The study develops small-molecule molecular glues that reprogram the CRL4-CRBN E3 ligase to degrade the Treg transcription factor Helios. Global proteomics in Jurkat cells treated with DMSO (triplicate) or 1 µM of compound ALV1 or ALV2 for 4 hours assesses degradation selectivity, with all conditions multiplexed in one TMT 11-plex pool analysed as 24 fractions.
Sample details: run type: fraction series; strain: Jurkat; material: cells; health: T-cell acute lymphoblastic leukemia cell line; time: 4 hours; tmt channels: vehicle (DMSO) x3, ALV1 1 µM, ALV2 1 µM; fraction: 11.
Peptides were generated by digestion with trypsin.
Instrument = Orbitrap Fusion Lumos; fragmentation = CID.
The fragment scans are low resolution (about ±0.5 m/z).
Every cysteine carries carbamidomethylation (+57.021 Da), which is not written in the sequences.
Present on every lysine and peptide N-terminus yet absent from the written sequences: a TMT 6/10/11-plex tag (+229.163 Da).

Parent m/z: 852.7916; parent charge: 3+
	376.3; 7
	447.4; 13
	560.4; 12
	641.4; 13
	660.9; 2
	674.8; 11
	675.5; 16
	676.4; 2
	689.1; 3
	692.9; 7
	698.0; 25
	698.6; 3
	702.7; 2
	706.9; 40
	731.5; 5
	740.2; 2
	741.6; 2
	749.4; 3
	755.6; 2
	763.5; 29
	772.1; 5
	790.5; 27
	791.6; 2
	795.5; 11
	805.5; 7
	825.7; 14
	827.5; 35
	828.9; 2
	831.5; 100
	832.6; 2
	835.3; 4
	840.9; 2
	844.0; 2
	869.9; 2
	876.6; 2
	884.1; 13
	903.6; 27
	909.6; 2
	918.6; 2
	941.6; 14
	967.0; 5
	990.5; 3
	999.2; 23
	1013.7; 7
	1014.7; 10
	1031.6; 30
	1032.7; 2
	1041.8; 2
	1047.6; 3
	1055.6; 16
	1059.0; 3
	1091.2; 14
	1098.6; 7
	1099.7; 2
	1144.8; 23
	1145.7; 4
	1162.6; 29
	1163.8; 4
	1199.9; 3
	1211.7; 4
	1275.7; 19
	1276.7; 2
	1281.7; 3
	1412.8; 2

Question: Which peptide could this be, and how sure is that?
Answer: AM(ox)EVEIEDLHLQIDDIAK (confident)

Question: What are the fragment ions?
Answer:
376.3  y1
447.4  y2
560.4  y3
641.4  y9++
675.5  y4
689.1  y10-H2O++
698.0  y10++ or b10-H2O++
706.9  b10++
755.6  y11++
763.5  b11++
790.5  y5
791.6  y5 isotope
805.5  b5
827.5  b12++
876.6  y13++
884.1  b13++
903.6  y6
918.6  b6
999.2  b15++
1013.7  y7-H2O
1014.7  y7-NH3
1031.6  y7
1032.7  y7 isotope
1047.6  b7
1091.2  b17++
1144.8  y8
1145.7  y8 isotope
1162.6  b8
1163.8  b8 isotope
1275.7  b9
1276.7  b9 isotope
1281.7  y9
1412.8  b10

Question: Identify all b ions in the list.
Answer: b5, b6, b7, b8, b9, b10, b11, b12, b13, b15 and b17.

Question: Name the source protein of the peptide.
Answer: Unconventional myosin-XVIIIa (MYO18A, Q92614), residues 1708 to 1725.

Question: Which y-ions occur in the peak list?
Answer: y1, y2, y3, y4, y5, y6, y7, y8, y9, y11 and y13.